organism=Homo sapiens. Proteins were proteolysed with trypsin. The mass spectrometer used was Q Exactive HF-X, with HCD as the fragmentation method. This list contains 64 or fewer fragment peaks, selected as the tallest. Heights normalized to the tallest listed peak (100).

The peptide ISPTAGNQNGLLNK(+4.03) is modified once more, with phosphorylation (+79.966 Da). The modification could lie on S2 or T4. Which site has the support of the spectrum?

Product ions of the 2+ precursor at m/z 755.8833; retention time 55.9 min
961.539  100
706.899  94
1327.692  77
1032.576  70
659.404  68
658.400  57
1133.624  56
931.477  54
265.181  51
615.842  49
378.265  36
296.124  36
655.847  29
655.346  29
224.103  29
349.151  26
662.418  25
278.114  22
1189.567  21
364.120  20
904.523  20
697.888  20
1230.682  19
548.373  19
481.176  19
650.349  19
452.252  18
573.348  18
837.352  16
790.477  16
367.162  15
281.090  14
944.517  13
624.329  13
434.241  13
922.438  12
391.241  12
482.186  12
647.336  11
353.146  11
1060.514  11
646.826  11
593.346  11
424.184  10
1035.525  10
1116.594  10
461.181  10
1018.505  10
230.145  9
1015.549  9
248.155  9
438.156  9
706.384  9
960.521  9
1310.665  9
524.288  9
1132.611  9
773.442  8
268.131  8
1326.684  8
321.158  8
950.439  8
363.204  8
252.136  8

Localization to S2 is in line with y12^2 at 615.842, y11 at 1133.624 and y12 at 1230.682; localization to T4 is not. The location is S2: IS(+79.97)PTAGNQNGLLNK(+4.03).

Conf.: 0.99
Fragment assignments:
y2-NH3: 248.155
y2: 265.181
b2: 281.090
y3: 378.265
b5-H3PO4: 452.252
b4-H2O: 461.181
y5: 548.373
y12^2: 615.842
y13-H3PO4^2: 650.349
y6: 662.418
prec-H3PO4^2: 706.899
y7-NH3: 773.442
y7: 790.477
y8: 904.523
b10-H3PO4: 922.438
y9-NH3: 944.517
y9: 961.539
y10-NH3: 1015.549
y10: 1032.576
b11-H3PO4: 1035.525
y11-NH3: 1116.594
y11: 1133.624
y12: 1230.682